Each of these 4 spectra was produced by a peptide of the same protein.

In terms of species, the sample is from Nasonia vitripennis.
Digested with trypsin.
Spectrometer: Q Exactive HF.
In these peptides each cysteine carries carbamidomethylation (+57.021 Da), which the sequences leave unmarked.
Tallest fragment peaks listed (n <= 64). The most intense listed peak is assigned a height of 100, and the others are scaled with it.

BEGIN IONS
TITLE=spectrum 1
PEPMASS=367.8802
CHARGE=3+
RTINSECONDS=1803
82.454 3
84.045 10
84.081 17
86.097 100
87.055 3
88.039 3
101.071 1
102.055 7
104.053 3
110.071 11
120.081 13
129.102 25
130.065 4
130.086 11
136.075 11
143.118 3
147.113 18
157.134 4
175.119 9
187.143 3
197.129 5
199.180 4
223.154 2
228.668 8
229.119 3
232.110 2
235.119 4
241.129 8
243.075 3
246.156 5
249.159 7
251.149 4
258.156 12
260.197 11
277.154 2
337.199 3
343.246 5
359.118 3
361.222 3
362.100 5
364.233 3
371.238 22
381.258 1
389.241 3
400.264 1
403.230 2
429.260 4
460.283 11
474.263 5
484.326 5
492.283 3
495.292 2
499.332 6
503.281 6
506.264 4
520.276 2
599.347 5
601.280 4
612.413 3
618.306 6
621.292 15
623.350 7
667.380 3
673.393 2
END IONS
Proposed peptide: TRLLDNEIK
Probability: 99%
Not ruled out: none in contention
Ions assigned: y_1 147.11 | y_2 260.20 | y_3 389.24 | y_4 503.28 | y_5 618.31 | b_2 258.16 | b_3 371.24 | b_4 484.33 | b_5 599.35 | y_1-H2O 129.10 | y_1-NH3 130.09 | y_5-NH3 601.28 | y_8-NH3++ 492.28 | b_2-NH3 241.13 | a_3 343.25 | internal-LD 229.12 | internal-DNE 359.12 | imm(E-H2O) 84.05 | imm(K-NH3) 84.08 | imm(L/I) 86.10 | imm(N) 87.06 | imm(D) 88.04 | imm(E) 102.06

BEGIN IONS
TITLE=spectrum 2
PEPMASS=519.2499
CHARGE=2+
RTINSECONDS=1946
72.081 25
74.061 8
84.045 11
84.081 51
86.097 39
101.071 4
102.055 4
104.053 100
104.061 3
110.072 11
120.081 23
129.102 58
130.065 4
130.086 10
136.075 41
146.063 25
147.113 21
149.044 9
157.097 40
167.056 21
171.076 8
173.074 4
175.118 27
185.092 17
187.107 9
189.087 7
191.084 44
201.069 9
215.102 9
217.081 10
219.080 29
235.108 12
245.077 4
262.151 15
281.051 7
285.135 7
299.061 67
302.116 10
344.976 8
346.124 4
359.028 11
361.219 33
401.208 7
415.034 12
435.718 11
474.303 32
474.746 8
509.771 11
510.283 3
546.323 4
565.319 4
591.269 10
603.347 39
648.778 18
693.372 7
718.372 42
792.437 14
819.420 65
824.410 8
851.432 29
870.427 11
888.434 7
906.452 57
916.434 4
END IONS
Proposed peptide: MSTDEIVSR
Probability: 99%
Not ruled out: none in contention
Ions assigned: y_1 175.12 | y_2 262.15 | y_3 361.22 | y_4 474.30 | y_5 603.35 | y_6 718.37 | y_7 819.42 | y_8 906.45 | b_2 219.08 | y_7-H2O++ 401.21 | y_8-H2O 888.43 | b_2-H2O 201.07 | b_3-H2O 302.12 | a_2 191.08 | internal-ST-H2O 171.08 | internal-VS 187.11 | internal-ST 189.09 | internal-TD 217.08 | internal-DE 245.08 | internal-TDE 346.12 | imm(V) 72.08 | imm(T) 74.06 | imm(E-H2O) 84.05 | imm(L/I) 86.10 | imm(E) 102.06 | imm(M) 104.05

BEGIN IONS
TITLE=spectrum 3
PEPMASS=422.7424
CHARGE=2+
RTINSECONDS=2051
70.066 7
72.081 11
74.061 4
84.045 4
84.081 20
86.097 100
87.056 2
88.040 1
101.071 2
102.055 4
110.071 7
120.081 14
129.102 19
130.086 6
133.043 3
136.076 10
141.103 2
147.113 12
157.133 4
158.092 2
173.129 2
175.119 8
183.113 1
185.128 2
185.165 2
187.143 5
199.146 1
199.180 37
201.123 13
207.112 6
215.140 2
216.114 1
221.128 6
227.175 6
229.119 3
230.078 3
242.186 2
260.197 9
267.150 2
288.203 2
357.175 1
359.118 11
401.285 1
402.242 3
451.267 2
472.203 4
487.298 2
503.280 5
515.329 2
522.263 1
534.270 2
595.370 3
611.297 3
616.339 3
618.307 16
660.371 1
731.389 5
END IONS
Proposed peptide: LLDNEIK
Probability: 99%
Not ruled out: none in contention
Ions assigned: y_1 147.11 | y_2 260.20 | y_4 503.28 | y_5 618.31 | y_6 731.39 | b_2 227.18 | y_1-H2O 129.10 | y_1-NH3 130.09 | y_2-H2O 242.19 | a_2 199.18 | internal-LD-CO 201.12 | internal-LD 229.12 | internal-DN 230.08 | internal-NEI 357.18 | internal-DNE 359.12 | internal-LDNE 472.20 | imm(E-H2O) 84.05 | imm(K-NH3) 84.08 | imm(L/I) 86.10 | imm(N) 87.06 | imm(D) 88.04 | imm(E) 102.06

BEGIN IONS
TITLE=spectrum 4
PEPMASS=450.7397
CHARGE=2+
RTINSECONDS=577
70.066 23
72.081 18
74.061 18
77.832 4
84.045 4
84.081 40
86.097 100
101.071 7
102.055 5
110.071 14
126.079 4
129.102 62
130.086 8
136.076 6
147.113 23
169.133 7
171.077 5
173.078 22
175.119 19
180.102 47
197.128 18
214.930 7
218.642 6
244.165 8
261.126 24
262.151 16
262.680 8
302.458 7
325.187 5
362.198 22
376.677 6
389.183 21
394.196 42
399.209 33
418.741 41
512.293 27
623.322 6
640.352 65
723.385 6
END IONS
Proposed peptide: IM(+15.99)QIHSR
Probability: 99%
Not ruled out: none in contention
Ions assigned: y_1 175.12 | y_2 262.15 | y_3 399.21 | y_4 512.29 | y_5 640.35 | y_6++ 394.20 | b_2 261.13 | b_3 389.18 | y_5-NH3 623.32 | y_6-CH4SO 723.39 | y_6-CH4SO++ 362.20 | b_2-CH4SO 197.13 | b_3-CH4SO 325.19 | precursor-CH4SO++ 418.74 | imm(Q-NH3) 84.05 | imm(L/I) 86.10 | imm(Q) 101.07 | imm(H) 110.07

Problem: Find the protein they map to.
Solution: AAA+ ATPase domain-containing protein (100115023, A0A7M7GEU2).

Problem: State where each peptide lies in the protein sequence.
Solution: MSTDEIVSR (24-32), TRLLDNEIK (33-41), LLDNEIK (35-41), IMQIHSR (354-360).

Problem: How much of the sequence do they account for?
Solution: Residue count: 25 covered of 428 total (6%).